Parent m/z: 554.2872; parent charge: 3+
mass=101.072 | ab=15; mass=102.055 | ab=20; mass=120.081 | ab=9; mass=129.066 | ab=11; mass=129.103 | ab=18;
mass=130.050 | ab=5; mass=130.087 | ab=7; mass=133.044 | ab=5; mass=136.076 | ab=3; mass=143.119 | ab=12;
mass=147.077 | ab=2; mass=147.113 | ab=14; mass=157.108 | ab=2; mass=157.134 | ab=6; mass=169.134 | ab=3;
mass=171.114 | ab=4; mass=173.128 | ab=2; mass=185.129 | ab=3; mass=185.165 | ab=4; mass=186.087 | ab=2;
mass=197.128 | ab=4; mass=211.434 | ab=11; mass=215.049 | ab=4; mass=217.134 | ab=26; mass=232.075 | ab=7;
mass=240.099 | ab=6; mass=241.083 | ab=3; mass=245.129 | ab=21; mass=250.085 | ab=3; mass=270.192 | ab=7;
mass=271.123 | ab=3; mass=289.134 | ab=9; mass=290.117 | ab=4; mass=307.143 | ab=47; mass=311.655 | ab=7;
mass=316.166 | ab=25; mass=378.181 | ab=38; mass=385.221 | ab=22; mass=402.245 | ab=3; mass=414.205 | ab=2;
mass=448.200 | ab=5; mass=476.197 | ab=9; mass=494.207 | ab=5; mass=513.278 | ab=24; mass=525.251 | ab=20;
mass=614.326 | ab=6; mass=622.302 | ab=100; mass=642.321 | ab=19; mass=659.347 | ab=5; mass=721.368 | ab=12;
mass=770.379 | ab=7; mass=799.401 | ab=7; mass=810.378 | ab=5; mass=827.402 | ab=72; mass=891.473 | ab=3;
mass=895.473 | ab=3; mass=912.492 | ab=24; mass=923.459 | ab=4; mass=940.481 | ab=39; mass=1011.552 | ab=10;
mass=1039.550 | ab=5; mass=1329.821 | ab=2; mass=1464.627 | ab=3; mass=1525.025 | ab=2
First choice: RLDQEQGLVPFAC(+57.02)K (secure, 99%)
Modifications: carbamidomethylation on C13
Formula: C72H117N21O22S
Share of listed intensity explained: 88%
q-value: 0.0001
Measured neutral mass: 1659.840 Da
Explained peaks: {"101.072": "imm Q", "102.055": "imm E", "120.081": "imm F", "129.103": "y1-18", "130.087": "y1-17", "133.044": "imm C(cam)", "143.119": "int(GL-28)", "147.113": "y1", "169.134": "int(VP-28)", "171.114": "int(GL)", "186.087": "int(QG)", "197.128": "int(VP)", "217.134": "int(PF-28)", "232.075": "int(AC(+57.02))", "245.129": "int(PF)", "270.192": "b2", "289.134": "y2-18", "290.117": "y2-17", "307.143": "y2", "311.655": "y5(2+)", "316.166": "int(PFA)", "378.181": "y3", "385.221": "b3", "414.205": "b7(2+)", "476.197": "int(PFAC(+57.02))", "513.278": "b4", "525.251": "y4", "614.326": "a5", "622.302": "y5", "642.321": "b5", "721.368": "y6", "770.379": "b6", "799.401": "a7", "810.378": "b7-17", "827.402": "b7", "891.473": "y8", "912.492": "a8", "923.459": "b8-17", "940.481": "b8", "1011.552": "a9", "1039.550": "b9"}

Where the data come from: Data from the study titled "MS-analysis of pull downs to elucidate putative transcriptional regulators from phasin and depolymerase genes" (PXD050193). The sample is from Cupriavidus necator H16. Sample details: strain: Re2058/pCB113 (derived from H16); material: promoter pull-down eluate from crude protein extract; medium: mineral salts medium with canola oil and urea; treatment: promoter DNA pull-down. The digestion used trypsin. Instrument | Q Exactive HF. The software merged each recognised isotope cluster into one peak at charge 1.